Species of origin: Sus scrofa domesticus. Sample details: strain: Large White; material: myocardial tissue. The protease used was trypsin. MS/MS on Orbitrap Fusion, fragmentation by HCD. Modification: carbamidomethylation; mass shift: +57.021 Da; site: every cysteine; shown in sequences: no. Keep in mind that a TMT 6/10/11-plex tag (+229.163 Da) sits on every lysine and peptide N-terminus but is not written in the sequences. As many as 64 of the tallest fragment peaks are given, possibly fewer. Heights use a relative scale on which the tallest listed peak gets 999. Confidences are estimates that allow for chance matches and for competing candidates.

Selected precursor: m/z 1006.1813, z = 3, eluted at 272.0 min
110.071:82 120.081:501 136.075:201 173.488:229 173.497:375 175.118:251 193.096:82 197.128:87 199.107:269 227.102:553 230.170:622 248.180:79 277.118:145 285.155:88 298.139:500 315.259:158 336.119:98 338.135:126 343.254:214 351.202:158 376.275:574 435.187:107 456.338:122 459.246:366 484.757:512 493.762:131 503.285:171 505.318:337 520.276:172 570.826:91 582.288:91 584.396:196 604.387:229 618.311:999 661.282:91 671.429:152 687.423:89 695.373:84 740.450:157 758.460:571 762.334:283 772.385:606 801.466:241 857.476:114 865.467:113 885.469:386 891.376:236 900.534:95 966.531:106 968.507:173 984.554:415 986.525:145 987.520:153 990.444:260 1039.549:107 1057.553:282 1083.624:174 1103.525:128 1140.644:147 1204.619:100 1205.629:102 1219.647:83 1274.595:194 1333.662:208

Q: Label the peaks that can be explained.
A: 230.170 cleaved tag; 376.275 y1; 758.460 b5; 120.081 imm(F); 984.554 b7; 505.318 y2; 801.466 y5-CH4SO; 604.387 y3; 343.254 b1; 136.075 imm(Y); 584.396 b3; 1083.624 b8; 315.259 a1; 740.450 b5-H2O; 671.429 b4; 1140.644 b9; 456.338 b2; 865.467 y5; 435.187 int VGYD; 336.119 int GYD; 900.534 y6-CH4SO; 661.282 int PEVGYD; 687.423 y4-CH4SO; 1219.647 y9-CH4SO

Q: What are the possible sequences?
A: {"ILQSSPEVGYDAMLGDFVNM(ox)VEK": "95%"}
Likely interfering peptide: ICDPGLTAFEPEALGNLVEGMDFHR/3 at m/z 1006.49, with 175.118 y1; 459.246 y3; 503.285 b2; 618.311 b3; 762.334 y6; 772.385 b5; 885.469 b6; 891.376 y7; 990.444 y8; 1057.553 b8; 1103.525 y9; 1204.619 b9; 1274.595 y11; 1333.662 b10